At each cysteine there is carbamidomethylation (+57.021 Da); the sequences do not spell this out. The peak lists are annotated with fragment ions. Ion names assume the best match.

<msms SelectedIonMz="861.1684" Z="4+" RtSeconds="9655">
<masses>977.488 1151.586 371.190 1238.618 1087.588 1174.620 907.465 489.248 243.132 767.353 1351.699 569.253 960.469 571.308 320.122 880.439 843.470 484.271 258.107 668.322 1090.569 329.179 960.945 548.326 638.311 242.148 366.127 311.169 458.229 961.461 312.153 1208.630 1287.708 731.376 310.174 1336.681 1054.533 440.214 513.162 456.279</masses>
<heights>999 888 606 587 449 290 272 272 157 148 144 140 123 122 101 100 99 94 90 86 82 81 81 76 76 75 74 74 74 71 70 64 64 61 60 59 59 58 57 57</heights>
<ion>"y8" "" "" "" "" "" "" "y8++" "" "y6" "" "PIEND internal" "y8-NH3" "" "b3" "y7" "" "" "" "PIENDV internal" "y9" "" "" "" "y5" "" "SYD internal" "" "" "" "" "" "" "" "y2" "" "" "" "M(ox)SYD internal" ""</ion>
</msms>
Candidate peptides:
1. GFDPSSPVLHELTFQAM(ox)SYDLLPIENDVYK (confidence 0.60)
Probable second peptide in the scan: LEQISPFPFDLIM(ox)R [z=2] - 243.13 b2; 371.19 b3; 484.27 b4; 571.31 b5; 907.47 y7; 1054.53 y8; 1151.59 y9; 1238.62 y10; 1351.70 y11

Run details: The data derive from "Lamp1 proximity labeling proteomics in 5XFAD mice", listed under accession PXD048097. Sampled organism(s): Mus musculus. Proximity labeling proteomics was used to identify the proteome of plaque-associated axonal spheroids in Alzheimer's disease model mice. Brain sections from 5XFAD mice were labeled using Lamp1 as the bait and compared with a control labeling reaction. Conditions of this sample: treatment: proximity labeling with Lamp1 bait. The sample was digested using trypsin. MS2 spectra: HCD, acquired on Q Exactive.